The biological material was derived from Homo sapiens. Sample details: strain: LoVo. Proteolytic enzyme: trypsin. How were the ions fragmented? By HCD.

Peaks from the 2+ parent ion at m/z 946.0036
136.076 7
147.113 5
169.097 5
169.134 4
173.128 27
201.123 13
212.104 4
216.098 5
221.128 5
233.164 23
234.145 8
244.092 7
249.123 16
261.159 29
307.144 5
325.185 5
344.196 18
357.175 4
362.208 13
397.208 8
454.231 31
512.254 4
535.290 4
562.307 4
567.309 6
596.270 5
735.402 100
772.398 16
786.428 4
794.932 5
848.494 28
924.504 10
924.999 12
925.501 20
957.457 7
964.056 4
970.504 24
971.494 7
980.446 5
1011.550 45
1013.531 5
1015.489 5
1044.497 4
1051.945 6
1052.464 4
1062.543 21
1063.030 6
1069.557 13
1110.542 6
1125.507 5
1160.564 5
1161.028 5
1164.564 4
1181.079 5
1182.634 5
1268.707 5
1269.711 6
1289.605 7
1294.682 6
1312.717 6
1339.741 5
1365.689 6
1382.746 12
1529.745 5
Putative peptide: IFTFAEK(carb)YLPALGYSK
P(correct): 99%
Modifications: carbamylation on K7; Matched intensity: 54%; Bond coverage: 12 of 15; Organism: Homo sapiens; Observed mass: 1889.993 Da; Residues the ladder does not order: I1-F2, A5-E6, P10-A11
Peak labels: 136.076 imm. Y | 147.113 y1 | 169.097 internal PA | 221.128 internal FT-CO | 233.164 a2 | 234.145 y2 | 249.123 internal FT | 261.159 b2 | 344.196 b3-H2O | 362.208 b3 | 397.208 y3 | 454.231 y4 | 562.307 b5-H2O | 567.309 y5 | 735.402 y7 | 848.494 y8 | 1011.550 y9 | 1182.634 y10 | 1294.682 y11-NH3 | 1365.689 y12-NH3 | 1382.746 y12